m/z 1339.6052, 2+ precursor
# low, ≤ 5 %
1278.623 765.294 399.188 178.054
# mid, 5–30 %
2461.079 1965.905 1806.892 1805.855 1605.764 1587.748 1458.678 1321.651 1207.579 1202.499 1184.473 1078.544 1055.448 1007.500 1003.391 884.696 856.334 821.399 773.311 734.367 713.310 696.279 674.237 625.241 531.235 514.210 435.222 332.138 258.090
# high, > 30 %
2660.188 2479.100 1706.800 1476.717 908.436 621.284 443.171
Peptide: QAPC(cam)GQAC(cam)VTEPTAEAVSSIGENSSK - 0.99
Modifications: carbamidomethylation on C4 and carbamidomethylation on C8
Molecular formula: C107H176N32O44S2
Precursor error: -0.0 ppm
Cleavages seen: 16 of 25
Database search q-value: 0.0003
From protein: Ribosomal RNA processing protein 1 homolog B (Rrp1b, Q91YK2)
Protein positions: 415-440
Taxon: Mus musculus
Precursor neutral mass: 2677.196 Da
Ions assigned:
int PC(cam) 258.090
int EPTA 399.188
y4 435.222
int PC(cam)GQ 443.171
b5 514.210
y6 621.284
b6-17 625.241
int PC(cam)GQAC(cam) 674.237
b7-17 696.279
b7 713.310
y7 734.367
y8 821.399
y9 908.436
y10 1007.500
b10-18 1055.448
y11 1078.544
b11-18 1184.473
b11 1202.499
y12 1207.579
y13 1278.623
y15 1476.717
y16-18 1587.748
y16 1605.764
y17 1706.800
y18 1805.855
y19 1965.905
y24-18 2461.079
y24 2479.100

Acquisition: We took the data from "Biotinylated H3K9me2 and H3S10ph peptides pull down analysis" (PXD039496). The sample was obtained from Mus musculus. The sample: strain: EGFP-SSC cell line; material: spermatogonial stem cell lysate; treatment: H3K9me2 peptide bait; time: 48 h differentiation co-culture; extract: biotin-streptavidin peptide pull-down, on-bead digest. Digestion: trypsin. MS used: Orbitrap Fusion Lumos. Charge deconvolution was applied to those fragments whose charge was readable.